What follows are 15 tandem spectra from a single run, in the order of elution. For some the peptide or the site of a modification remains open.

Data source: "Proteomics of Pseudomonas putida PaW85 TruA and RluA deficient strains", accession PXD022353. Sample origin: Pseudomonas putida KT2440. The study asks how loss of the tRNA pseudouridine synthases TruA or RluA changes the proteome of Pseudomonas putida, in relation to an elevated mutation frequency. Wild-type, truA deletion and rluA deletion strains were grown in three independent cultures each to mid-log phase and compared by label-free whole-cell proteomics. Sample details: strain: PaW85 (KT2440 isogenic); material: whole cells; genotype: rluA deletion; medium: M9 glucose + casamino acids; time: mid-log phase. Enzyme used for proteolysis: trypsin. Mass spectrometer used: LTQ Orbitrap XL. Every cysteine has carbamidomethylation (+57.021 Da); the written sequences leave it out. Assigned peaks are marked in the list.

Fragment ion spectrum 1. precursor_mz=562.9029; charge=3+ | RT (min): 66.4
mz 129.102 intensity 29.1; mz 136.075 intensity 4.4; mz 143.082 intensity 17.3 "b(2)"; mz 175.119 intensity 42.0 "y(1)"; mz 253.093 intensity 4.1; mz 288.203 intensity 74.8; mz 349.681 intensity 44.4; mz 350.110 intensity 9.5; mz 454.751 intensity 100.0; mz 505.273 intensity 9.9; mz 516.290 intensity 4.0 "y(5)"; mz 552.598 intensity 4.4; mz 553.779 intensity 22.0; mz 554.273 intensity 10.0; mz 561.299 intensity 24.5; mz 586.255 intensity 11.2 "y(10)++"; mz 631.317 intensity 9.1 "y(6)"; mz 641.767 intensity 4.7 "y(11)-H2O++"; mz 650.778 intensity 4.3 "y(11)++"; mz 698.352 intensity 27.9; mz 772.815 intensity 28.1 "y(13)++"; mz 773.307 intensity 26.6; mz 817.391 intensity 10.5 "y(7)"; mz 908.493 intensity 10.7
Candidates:
1) AADEEGCHWDNGAVR, firm, 99%

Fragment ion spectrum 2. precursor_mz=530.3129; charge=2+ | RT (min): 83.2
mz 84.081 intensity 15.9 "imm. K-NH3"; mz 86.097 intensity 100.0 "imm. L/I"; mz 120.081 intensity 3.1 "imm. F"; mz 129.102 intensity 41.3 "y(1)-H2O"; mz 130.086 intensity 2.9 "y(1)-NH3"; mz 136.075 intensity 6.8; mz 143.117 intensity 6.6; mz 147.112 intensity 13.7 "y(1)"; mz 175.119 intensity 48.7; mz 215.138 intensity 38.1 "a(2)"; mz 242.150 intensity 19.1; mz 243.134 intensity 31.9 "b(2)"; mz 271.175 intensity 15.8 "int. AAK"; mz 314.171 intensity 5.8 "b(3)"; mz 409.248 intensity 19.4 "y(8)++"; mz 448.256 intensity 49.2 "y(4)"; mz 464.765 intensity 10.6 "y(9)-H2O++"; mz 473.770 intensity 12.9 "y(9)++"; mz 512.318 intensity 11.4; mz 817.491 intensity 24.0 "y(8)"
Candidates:
1) IEAAKVPGFK, firm, 99%

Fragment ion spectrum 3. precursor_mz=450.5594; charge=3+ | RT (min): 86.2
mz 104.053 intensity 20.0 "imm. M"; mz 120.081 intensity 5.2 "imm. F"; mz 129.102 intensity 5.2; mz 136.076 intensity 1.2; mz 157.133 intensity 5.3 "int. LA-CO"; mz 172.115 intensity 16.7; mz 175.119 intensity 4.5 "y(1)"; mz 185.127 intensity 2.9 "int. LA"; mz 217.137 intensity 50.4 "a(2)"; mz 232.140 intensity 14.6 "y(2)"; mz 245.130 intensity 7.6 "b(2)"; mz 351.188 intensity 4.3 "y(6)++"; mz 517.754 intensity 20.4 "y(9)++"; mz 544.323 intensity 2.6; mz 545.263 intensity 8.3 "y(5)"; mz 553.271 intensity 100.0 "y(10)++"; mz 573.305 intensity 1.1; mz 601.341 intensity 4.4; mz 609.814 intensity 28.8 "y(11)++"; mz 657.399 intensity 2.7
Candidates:
1) MLAGFERPSEGR, firm, 99%

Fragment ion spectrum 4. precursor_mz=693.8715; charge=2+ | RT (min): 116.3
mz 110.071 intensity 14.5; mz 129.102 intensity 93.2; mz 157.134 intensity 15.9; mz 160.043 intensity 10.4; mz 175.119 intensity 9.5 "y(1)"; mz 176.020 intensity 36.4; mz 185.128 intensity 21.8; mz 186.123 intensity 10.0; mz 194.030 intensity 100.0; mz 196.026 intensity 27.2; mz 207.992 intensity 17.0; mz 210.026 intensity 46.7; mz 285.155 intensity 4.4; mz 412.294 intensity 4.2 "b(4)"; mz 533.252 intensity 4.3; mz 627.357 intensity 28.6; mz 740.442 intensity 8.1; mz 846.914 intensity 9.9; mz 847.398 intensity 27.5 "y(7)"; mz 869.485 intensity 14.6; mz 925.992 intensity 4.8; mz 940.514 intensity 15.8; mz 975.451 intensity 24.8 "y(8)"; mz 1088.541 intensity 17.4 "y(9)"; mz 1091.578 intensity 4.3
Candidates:
1) LGKLQLDDMTPR, good, 90%

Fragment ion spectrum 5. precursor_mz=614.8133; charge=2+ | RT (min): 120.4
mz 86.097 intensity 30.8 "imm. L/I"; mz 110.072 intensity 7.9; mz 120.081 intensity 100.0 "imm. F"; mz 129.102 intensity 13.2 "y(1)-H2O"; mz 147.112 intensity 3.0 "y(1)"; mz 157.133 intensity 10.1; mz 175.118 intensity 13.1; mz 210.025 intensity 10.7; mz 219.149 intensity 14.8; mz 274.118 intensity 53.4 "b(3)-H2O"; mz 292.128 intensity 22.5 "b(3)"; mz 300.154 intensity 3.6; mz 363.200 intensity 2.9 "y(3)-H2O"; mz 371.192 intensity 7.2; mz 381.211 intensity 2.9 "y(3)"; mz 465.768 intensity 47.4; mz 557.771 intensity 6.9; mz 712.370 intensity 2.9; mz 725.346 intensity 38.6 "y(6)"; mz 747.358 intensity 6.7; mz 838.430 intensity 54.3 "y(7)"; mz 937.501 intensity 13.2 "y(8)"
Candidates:
1) GSFVLTQDYAK, firm, 99%

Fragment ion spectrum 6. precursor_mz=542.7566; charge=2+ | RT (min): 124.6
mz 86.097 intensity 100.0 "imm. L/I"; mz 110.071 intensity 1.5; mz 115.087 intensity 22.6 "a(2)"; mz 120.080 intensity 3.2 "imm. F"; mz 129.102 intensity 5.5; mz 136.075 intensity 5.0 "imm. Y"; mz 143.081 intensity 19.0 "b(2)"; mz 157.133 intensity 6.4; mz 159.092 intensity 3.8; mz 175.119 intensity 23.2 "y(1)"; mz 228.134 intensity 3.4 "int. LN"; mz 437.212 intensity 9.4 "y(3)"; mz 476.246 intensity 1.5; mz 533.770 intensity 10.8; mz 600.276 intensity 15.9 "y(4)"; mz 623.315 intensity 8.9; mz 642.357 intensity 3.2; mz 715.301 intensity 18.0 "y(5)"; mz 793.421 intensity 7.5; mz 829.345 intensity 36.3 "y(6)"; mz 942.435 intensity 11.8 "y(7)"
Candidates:
1) AALNDYFDR, firm, 99%

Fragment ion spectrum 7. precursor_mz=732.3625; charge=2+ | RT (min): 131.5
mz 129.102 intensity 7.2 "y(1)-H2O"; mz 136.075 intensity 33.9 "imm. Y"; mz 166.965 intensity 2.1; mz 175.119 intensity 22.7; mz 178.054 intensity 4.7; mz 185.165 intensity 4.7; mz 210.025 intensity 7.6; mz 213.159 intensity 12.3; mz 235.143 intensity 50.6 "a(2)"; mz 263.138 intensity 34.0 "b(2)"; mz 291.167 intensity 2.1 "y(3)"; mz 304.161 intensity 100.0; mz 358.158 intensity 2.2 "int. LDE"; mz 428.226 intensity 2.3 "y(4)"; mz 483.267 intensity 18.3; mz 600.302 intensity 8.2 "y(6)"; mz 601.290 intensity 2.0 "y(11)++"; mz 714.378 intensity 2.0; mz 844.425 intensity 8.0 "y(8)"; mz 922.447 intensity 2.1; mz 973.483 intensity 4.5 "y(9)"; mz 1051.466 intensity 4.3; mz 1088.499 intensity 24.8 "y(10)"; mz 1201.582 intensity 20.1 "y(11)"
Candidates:
1) VYLDELMTAHGSK, firm, 99%

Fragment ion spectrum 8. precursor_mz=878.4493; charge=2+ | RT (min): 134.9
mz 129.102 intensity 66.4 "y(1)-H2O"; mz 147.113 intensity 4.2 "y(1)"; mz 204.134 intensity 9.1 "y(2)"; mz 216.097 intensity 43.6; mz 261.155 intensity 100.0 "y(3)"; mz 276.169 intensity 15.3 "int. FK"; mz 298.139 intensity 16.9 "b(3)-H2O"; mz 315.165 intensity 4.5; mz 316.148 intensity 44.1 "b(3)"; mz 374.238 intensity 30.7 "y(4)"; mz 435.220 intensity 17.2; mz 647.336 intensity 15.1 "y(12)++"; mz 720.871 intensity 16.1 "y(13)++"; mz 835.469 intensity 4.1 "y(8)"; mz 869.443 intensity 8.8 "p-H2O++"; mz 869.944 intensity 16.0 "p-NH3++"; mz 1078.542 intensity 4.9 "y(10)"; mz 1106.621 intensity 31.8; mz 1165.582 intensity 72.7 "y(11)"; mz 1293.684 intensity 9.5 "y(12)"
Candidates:
1) LSDFKSNEYANLIGGK, firm, 99%

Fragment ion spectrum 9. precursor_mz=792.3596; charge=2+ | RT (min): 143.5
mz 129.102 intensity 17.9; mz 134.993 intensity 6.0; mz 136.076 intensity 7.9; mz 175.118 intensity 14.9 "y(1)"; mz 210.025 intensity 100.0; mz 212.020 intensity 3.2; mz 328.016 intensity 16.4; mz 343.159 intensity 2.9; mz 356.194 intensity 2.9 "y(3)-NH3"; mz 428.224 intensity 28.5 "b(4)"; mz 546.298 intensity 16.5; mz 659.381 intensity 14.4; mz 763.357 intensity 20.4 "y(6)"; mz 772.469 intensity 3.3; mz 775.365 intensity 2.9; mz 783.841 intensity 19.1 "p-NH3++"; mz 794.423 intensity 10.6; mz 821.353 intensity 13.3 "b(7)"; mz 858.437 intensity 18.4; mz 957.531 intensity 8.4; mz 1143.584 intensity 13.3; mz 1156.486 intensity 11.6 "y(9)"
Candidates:
1) RGVDMFDCVMPTR, good, 90%

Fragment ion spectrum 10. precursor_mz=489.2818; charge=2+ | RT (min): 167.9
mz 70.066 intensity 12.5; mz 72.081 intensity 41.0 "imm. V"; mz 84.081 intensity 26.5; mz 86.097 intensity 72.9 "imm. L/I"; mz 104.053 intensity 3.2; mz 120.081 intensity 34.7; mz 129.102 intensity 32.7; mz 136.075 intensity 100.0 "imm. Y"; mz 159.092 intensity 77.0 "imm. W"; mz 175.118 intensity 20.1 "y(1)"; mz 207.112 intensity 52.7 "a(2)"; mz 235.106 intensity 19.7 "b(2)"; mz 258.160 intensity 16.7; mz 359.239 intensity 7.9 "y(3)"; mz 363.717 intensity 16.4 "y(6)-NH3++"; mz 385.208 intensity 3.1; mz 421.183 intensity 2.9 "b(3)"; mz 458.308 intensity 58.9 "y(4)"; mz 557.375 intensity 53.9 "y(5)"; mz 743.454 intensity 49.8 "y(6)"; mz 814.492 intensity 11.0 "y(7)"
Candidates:
1) YAWVVALR, firm, 99%

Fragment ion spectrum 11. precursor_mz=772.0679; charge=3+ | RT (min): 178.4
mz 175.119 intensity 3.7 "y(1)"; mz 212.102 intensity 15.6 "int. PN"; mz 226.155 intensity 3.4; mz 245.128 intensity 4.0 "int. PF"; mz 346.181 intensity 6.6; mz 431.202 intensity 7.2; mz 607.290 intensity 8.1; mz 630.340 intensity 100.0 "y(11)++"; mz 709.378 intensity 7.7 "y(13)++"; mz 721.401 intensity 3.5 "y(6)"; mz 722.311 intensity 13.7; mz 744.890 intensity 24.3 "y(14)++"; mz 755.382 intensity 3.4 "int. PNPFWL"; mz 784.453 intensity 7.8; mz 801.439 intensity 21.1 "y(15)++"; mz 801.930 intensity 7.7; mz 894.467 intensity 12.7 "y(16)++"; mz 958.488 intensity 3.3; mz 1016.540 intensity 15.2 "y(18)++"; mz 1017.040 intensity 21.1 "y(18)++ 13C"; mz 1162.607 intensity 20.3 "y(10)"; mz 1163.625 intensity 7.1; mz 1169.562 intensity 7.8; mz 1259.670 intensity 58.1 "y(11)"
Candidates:
1) APNPFWLASAPPTDKAYNVVR, good, 90%

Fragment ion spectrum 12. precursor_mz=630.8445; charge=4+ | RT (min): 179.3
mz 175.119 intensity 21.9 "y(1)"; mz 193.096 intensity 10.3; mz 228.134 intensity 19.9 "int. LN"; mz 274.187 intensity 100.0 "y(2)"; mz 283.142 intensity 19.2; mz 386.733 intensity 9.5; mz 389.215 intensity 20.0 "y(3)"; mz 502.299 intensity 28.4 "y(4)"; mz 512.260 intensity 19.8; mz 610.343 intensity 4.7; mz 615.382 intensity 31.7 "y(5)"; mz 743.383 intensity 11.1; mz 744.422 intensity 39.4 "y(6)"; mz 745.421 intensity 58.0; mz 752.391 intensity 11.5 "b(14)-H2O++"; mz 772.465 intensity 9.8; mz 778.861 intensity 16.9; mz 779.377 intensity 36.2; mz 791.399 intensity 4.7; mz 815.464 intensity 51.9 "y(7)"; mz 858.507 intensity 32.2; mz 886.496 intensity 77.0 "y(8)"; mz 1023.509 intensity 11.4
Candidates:
1) QHKPVVMALNTQSSIAAELIDVR, good, 90%

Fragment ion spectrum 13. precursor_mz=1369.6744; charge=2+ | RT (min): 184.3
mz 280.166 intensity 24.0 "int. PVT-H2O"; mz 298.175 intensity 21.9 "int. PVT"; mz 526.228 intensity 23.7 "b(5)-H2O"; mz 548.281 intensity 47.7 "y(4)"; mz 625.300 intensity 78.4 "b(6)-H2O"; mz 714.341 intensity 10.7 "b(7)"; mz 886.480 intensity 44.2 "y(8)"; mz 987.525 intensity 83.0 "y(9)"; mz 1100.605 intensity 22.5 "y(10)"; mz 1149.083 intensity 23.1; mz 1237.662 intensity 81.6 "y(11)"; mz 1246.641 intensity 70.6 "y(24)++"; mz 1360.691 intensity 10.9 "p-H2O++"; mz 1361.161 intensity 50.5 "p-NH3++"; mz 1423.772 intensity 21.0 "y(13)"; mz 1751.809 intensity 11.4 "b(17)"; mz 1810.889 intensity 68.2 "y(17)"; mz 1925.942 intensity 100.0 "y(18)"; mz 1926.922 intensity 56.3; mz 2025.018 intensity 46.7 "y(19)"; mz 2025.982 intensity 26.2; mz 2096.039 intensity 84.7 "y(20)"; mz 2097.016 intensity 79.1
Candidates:
1) DMPVTVAVDSNGESVHITGPALWQSK, tentative, 45%
2) DMPVTVAVDSNGESVHITGPAIWQSK, tentative, 45%
The I/L forms fit the peaks equally well.

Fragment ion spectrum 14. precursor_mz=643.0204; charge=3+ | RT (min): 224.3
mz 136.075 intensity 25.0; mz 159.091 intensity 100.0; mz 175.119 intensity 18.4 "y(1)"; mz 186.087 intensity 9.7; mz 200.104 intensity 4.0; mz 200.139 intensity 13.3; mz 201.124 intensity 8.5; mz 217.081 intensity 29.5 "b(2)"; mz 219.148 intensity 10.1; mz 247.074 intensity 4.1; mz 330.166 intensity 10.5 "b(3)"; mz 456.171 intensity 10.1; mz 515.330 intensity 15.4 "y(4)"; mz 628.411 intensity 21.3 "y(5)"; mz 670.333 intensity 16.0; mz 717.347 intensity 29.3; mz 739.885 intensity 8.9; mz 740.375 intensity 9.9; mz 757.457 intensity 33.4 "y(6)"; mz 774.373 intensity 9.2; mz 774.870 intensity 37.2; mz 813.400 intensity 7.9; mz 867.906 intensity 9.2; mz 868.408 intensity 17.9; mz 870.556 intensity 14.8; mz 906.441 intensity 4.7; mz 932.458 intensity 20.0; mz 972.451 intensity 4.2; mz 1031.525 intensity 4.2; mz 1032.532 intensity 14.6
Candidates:
1) SELVDGVTGQALEILQVR, good, 90%

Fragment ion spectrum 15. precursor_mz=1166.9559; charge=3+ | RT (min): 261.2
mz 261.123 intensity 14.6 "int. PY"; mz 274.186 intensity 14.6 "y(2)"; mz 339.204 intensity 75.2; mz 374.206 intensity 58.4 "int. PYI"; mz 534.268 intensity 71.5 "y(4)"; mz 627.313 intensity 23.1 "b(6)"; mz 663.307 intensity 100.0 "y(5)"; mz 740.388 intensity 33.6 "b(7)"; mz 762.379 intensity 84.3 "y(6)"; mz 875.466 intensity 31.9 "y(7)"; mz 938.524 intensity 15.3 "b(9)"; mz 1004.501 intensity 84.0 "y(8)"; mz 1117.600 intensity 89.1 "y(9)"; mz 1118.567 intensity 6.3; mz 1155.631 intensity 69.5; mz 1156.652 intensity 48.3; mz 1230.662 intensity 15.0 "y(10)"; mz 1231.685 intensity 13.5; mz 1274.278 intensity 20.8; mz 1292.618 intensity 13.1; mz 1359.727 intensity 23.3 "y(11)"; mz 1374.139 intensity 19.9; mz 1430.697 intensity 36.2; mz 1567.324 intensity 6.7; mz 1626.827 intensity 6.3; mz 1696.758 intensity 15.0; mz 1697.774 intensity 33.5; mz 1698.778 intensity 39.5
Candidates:
1) [-17.0265]-QVGVPYIVVFLNKADLVDDAELLELVEMEVR, good, 90%